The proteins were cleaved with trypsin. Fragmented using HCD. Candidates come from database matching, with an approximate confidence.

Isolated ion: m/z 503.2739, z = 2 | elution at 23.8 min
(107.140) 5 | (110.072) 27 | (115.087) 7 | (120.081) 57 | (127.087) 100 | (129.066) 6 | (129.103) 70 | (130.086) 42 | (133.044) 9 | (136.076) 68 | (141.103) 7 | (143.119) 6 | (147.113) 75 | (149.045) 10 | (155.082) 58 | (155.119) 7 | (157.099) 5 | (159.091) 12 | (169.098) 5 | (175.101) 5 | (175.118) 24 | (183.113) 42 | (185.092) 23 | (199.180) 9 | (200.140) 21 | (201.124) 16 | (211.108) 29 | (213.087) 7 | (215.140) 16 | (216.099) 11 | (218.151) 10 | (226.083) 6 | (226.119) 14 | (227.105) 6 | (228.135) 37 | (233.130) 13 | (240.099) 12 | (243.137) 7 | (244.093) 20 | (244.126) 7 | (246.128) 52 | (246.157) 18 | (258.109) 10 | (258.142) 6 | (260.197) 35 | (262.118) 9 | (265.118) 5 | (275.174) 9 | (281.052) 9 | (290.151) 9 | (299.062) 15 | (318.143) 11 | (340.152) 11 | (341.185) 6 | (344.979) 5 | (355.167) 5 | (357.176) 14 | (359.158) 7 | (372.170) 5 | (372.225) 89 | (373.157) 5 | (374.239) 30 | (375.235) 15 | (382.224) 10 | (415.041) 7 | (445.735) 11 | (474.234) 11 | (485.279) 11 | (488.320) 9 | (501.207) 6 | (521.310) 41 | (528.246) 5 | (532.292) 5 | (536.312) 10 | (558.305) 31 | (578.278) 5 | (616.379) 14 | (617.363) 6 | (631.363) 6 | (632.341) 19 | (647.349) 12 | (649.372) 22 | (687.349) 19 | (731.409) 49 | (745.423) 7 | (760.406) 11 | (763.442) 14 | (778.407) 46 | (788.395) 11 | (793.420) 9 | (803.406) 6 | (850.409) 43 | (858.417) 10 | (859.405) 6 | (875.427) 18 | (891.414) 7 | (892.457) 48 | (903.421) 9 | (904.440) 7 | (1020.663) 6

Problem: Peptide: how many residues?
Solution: 8 amino acid residues.

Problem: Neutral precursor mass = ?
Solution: First m/z − 1.00728, then × 2: 1004.533 Da.

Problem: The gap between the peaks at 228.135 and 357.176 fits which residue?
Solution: Spacing 129.041 -> glutamate (E), residue mass 129.043.

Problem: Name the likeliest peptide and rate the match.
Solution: LNEQFNLK, probability 0.99

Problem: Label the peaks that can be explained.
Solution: 147.113: y1+ | 260.197: y2+ | 374.239: y3+ | 521.310: y4+ | 649.372: y5+ | 778.407: y6+ | 892.457: y7+ | 228.135: b2+ | 357.176: b3+ | 129.103: y1-H2O+ | 130.086: y1-NH3+ | 632.341: y5-NH3+ | 760.406: y6-H2O+ | 875.427: y7-NH3+ | 211.108: b2-NH3+ | 340.152: b3-NH3+ | 200.140: a2+ | 120.081: Imm-F
Further peaks fit a co-eluting peptide: GPYEWPGAK (2+, m/z 502.75): 155.082: b2+ | 218.151: y2+ | 275.174: y3+ | 318.143: b3+ | 372.225: y4+ | 558.305: y5+ | 687.349: y6+ | 850.409: y7+